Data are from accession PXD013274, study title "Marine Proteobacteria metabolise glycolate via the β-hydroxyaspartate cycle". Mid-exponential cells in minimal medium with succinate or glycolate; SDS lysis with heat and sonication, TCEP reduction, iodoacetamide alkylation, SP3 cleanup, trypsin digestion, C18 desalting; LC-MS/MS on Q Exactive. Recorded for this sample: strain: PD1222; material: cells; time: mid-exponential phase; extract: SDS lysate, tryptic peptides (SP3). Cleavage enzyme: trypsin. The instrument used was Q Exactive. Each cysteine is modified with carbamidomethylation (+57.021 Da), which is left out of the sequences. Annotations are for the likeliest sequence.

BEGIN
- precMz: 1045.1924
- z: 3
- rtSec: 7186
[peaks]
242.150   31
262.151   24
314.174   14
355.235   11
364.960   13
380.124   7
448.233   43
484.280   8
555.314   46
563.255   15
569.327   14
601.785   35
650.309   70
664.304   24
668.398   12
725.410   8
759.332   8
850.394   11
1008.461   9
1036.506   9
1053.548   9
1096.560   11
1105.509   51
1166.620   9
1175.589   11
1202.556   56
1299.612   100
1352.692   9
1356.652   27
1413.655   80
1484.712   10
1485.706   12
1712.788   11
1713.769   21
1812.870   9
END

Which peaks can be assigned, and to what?
y(2) (262.151), y(3) (448.233), y(4) (563.255), y(5) (664.304), y(6) (850.394), y(8) (1008.461), y(9) (1105.509), y(10) (1202.556), y(10)²⁺ (601.785), y(11) (1299.612), y(11)²⁺ (650.309), y(12) (1356.652), y(13) (1413.655), y(14) (1484.712), y(16) (1712.788), b(3) (242.150), b(4) (355.235), b(5) (484.280), b(6) (555.314), b(7) (668.398), b(8) (725.410), b(12) (1096.560), int(LEA) (314.174), y(14) 13C (1485.706)

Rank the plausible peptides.
1) AAVLEALGGQADILVNNAGGPPPGTWTDWSR 99%

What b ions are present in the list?
b3, b4, b5, b6, b7, b8 and b12.